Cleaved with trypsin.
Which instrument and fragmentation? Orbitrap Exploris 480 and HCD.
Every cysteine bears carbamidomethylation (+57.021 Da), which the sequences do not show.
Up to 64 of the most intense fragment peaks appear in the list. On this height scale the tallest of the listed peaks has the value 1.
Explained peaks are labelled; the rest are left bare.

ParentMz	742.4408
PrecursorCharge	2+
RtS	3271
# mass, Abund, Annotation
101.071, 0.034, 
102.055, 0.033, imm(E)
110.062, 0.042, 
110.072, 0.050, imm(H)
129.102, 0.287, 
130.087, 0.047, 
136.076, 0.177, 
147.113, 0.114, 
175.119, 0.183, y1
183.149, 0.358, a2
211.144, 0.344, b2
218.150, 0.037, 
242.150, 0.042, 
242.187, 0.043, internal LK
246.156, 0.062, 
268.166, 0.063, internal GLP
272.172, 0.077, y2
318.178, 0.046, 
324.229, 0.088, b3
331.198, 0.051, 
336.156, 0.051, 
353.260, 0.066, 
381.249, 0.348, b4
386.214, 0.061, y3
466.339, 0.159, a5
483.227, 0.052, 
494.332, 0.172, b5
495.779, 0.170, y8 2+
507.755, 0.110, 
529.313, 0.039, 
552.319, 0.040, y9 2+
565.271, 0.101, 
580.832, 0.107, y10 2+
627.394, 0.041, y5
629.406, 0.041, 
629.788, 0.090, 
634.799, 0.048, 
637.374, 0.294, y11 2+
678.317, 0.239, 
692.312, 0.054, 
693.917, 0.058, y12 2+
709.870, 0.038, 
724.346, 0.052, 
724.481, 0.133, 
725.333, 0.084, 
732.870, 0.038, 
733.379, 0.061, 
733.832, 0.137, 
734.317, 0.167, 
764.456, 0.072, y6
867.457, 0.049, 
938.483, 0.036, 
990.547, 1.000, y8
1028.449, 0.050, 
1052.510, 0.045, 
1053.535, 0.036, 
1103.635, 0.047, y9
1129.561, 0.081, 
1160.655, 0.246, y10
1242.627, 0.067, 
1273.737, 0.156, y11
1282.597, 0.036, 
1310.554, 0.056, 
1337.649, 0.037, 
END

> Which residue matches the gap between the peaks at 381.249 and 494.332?
The observed gap, 113.083, agrees with the residue mass of leucine or isoleucine (L/I), 113.084.

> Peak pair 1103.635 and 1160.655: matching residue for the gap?
Gap 57.020: glycine (G), residue mass 57.021.

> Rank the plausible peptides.
PIIGLPEHLKNPR
Assignment confidence: near certain, 99%
Alternative assignments: none

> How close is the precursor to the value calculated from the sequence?
Calc. m/z 742.4408, error 0.0 ppm.